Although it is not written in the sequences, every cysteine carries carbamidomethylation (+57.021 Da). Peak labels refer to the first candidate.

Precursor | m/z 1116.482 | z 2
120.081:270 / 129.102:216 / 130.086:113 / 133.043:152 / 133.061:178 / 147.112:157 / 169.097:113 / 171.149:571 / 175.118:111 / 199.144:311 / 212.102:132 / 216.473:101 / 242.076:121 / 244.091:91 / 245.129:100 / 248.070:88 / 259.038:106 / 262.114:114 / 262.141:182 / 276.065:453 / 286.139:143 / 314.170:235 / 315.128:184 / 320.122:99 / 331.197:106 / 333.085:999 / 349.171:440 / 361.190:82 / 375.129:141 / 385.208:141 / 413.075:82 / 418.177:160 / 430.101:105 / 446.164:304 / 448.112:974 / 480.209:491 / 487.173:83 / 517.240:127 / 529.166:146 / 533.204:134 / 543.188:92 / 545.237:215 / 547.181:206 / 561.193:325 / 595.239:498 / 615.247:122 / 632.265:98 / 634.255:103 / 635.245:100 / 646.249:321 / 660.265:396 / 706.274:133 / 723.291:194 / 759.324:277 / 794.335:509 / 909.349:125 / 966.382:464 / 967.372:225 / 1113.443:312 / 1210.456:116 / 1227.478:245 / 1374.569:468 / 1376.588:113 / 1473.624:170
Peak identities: 147.112 is y1, 262.141 is y2, 349.171 is y3, 480.209 is y4, 595.239 is y5, 723.291 is y6, 794.335 is y7, 909.349 is y8, 966.382 is y9, 1113.443 is y10, 1227.478 is y11, 1374.569 is y12, 1473.624 is y13, 199.144 is b2, 314.170 is b3, 646.249 is b6, 759.324 is b7, 129.102 is y1-H2O, 130.086 is y1-NH3, 706.274 is y6-NH3, 1210.456 is y11-NH3, 171.149 is a2, 244.091 is QD internal, 248.070 is DC-CO internal, 276.065 is DC internal, 286.139 is GDL internal, 315.128 is DAQ internal, 320.122 is FGD internal, 333.085 is DCG internal, 375.129 is VDC internal, 385.208 is GDLV internal, 448.112 is DCGD internal, 120.081 is imm F, 133.043 is imm C(cam)
Possible identities:
#1 VVDCGDLVFNFGDAQDMSDK - 99%
Modifications: only the fixed ones
Molecular formula: C94H142N24O35S2
Monoisotopic mass: 2230.9511 Da
Share of listed intensity explained: 70%
Protein: Agmatinase (speB, B4F1A3)
Position in protein: 87-106
Protein's organism: Proteus mirabilis
Precursor neutral mass: 2230.949 Da
Residues whose order the peaks leave open: C4-D6

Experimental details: Species listed for the study: Candida albicans and Proteus mirabilis HI4320. Conditions of this sample: strain: HI4320; medium: KBM cell culture medium; treatment: none (unconditioned medium); time: 5 h. Proteolytic enzyme: trypsin. Spectra were acquired on Q Exactive HF.